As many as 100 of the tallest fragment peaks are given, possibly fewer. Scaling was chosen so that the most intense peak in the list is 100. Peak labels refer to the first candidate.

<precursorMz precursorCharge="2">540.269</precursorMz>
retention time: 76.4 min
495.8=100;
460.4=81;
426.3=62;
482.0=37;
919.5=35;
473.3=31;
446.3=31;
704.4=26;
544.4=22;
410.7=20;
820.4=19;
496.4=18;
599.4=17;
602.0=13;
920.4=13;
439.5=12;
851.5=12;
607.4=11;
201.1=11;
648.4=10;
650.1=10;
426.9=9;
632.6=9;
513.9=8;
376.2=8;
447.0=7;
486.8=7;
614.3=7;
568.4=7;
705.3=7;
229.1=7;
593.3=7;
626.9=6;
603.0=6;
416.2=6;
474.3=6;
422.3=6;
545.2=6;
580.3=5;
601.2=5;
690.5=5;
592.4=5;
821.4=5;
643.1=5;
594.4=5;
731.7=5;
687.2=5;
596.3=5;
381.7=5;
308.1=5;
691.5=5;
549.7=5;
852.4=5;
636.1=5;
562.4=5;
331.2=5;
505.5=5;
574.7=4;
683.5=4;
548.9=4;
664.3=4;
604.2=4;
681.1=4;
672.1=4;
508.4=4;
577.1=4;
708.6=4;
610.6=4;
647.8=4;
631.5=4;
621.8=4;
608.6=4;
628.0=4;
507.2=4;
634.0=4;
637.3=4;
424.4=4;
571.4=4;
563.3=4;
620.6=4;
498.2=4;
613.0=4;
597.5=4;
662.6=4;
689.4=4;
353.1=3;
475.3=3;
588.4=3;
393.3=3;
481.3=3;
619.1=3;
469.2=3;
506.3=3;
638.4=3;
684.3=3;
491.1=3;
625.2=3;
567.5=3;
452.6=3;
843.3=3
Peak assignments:
416.2,y(4)
473.3,y(5)
544.4,y(6)
704.4,y(7)
851.5,y(8)
426.3,y(8)++
229.1,b(2)
376.2,b(3)
607.4,b(5)
664.3,b(6)
820.4,b(7)
410.7,b(7)++
919.5,b(8)
460.4,b(8)++
495.8,b(9)++
201.1,a(2)
474.3,y(5) 13C
545.2,y(6) 13C
705.3,y(7) 13C
821.4,b(7) 13C
852.4,y(8) 13C
920.4,b(8) 13C
What it could be:
* DIFC[Carbamidomethyl]AGRVAA - 99%
Bonds covered: 8 of 9
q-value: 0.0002
Protein: Probable T-complex protein 1 subunit eta (cct7, P87153)
Taxon: Schizosaccharomyces pombe

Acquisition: Sample source (organism): Schizosaccharomyces pombe OY26. Experimental condition: strain: oy26; material: whole cell lysate; extract: in-gel digest with AspN. For digestion, Asp-N was used. MS2 spectra: CID, acquired on LTQ Orbitrap Elite. The fragment scans are low resolution (about ±0.5 m/z).